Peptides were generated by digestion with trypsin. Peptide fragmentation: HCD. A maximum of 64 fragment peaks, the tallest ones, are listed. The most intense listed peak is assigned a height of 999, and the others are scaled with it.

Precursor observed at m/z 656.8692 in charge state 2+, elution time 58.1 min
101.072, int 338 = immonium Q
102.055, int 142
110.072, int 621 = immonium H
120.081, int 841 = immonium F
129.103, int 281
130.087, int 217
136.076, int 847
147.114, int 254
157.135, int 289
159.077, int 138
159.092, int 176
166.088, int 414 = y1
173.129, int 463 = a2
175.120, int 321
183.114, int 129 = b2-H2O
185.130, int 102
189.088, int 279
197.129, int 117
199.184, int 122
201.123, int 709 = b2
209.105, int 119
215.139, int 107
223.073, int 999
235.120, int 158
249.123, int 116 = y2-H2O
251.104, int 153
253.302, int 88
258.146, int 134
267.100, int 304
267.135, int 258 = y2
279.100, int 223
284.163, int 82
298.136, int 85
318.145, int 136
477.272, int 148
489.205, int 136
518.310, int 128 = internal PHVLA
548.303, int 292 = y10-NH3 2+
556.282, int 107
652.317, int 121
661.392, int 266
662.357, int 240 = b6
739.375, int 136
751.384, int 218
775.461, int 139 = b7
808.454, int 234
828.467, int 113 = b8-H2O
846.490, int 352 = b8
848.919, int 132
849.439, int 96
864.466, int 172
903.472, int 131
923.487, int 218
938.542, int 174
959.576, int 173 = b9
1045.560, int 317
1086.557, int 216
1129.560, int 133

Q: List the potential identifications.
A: TVQPHVLAISTF
Confidence: high

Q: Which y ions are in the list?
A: y1 and y2.